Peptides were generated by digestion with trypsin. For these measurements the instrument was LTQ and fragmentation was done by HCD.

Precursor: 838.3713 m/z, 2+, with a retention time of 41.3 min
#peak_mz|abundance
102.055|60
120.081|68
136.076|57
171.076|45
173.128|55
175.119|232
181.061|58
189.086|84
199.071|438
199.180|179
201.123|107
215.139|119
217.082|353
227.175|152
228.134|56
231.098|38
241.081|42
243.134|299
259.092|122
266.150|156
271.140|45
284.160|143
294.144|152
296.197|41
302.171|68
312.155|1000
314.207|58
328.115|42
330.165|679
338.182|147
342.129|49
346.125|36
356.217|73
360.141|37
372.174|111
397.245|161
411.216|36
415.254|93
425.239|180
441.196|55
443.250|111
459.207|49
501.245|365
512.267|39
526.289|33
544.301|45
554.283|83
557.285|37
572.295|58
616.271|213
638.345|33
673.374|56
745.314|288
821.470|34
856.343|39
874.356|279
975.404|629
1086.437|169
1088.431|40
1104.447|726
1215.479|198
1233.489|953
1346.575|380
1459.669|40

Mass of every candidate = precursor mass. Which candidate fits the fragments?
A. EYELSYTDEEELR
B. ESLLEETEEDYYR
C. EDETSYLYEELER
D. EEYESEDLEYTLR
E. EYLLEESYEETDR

Which one? B, ESLLEETEEDYYR. Matched b and y ions: 1 for A, 15 for B, 1 for C, 2 for D and 1 for E.

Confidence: 0.99
Ion assignments: a1 = 102.055 | imm(Y) = 136.076 | internal SL-CO = 173.128 | y1 = 175.119 | a2 = 189.086 | b2-H2O = 199.071 | internal LL-CO = 199.180 | internal SL = 201.123 | internal LE-CO = 215.139 | b2 = 217.082 | internal LL = 227.175 | internal ET = 231.098 | internal EE-H2O = 241.081 | internal LE = 243.134 | internal EE = 259.092 | internal SLL-H2O = 296.197 | a3 = 302.171 | b3-H2O = 312.155 | internal SLL = 314.207 | b3 = 330.165 | y2 = 338.182 | internal EET-H2O = 342.129 | internal LLE = 356.217 | internal EET = 360.141 | internal LEE = 372.174 | a4 = 415.254 | b4-H2O = 425.239 | b4 = 443.250 | y3 = 501.245 | a5 = 544.301 | b5-H2O = 554.283 | b5 = 572.295 | y4 = 616.271 | y5 = 745.314 | y6-H2O = 856.343 | y6 = 874.356 | y7 = 975.404 | y8-H2O = 1086.437 | y8 = 1104.447 | y9-H2O = 1215.479 | y9 = 1233.489 | y10 = 1346.575 | y11 = 1459.669